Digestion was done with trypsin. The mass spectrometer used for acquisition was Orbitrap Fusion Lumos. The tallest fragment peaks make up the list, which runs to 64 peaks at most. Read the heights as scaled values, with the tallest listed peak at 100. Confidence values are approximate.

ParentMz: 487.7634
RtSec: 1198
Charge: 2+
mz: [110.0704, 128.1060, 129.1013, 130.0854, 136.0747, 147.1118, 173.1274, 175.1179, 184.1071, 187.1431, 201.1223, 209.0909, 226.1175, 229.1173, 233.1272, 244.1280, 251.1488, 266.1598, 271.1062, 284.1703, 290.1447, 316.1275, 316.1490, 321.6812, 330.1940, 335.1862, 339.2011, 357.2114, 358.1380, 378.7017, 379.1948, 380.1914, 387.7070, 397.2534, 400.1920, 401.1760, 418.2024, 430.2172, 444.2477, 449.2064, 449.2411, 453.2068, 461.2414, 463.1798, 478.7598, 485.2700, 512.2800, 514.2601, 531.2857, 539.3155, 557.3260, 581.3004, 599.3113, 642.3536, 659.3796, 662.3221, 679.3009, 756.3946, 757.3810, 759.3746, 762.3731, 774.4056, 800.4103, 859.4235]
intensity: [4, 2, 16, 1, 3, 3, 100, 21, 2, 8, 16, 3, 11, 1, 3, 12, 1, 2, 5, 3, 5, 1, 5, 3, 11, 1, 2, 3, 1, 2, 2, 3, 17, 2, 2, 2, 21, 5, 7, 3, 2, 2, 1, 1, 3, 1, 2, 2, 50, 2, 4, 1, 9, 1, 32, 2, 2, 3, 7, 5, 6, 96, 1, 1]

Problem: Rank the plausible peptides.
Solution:
* SIDKLQDR (secure)

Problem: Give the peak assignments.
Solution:
- 173.13: a2
- 774.41: y6
- 531.29: y4
- 659.38: y5
- 175.12: y1
- 418.20: y3
- 387.71: y6²⁺
- 201.12: b2
- 244.13: int(DK)
- 330.19: y5²⁺
- 757.38: y6-NH3
- 444.25: b4
- 290.14: y2
- 316.15: b3
- 557.33: b5
- 756.39: y6-H2O
- 321.68: y5-NH3²⁺
- 478.76: precursor-H2O²⁺
- 357.21: int(IDK)
- 378.70: y6-H2O²⁺
- 379.19: y6-NH3²⁺
- 539.32: b5-H2O
- 401.18: y3-NH3
- 514.26: y4-NH3
- 400.19: y3-H2O
- 229.12: int(ID)
- 800.41: b7
- 642.35: y5-NH3
- 485.27: int(DKLQ)